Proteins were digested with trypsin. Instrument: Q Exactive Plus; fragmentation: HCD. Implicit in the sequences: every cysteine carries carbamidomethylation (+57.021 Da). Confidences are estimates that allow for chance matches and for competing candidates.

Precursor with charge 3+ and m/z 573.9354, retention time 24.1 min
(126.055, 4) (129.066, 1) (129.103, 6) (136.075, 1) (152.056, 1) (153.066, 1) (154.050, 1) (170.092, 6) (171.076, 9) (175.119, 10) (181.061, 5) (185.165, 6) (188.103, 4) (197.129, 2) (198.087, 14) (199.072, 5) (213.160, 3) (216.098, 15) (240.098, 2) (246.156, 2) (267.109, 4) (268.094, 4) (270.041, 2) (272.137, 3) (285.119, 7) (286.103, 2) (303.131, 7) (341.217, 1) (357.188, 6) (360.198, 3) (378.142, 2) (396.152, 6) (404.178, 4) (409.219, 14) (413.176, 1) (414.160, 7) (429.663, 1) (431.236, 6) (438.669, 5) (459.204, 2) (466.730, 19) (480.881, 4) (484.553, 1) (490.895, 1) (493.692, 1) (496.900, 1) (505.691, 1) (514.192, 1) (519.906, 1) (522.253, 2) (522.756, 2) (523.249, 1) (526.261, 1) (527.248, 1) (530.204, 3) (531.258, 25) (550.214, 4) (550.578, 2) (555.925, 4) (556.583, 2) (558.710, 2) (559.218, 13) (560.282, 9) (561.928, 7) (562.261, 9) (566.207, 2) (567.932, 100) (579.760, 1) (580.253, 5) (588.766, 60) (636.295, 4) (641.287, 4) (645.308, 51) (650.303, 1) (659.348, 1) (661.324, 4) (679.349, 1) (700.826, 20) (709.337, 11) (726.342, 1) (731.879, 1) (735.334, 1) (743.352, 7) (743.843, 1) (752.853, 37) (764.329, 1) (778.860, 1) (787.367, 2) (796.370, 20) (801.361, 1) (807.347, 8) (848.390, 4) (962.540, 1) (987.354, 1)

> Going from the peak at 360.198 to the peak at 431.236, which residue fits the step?
Gap of 71.038 observed, consistent with residue mass 71.037 for alanine (A).

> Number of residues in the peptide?
It contains 15 residues.

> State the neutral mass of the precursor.
Computed: 1718.784 Da. Method: (m/z − 1.00728) × 3.

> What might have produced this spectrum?
QSSQLDEDRTEAANR
Match confidence: very strong

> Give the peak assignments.
175.119 (y1 +R), 360.198 (y3 +AN), 431.236 (y4 +A), 560.282 (y5 +E), 661.324 (y6 +T), 409.219 (y7²⁺ +R), 466.730 (y8²⁺ +D), 531.258 (y9²⁺ +E), 588.766 (y10²⁺ +D), 645.308 (y11²⁺ +L), 709.337 (y12²⁺ +Q), 752.853 (y13²⁺ +S), 796.370 (y14²⁺ +S), 216.098 (b2 +QS), 303.131 (b3 +S), 272.137 (y2-NH3), 522.253 (y9-H2O²⁺), 579.760 (y10-H2O²⁺), 580.253 (y10-NH3²⁺), 636.295 (y11-H2O²⁺), 700.826 (y12-NH3²⁺), 743.843 (y13-H2O²⁺), 787.367 (y14-H2O²⁺), 198.087 (b2-H2O), 199.072 (b2-NH3), 285.119 (b3-H2O), 286.103 (b3-NH3), 413.176 (b4-H2O), 414.160 (b4-NH3), 526.261 (b5-H2O), 527.248 (b5-NH3), 641.287 (b6-H2O), 764.329 (b14-H2O²⁺), 188.103 (a2), 567.932 (precursor-H2O³⁺), 522.756 (y9-H2O²⁺ M+1)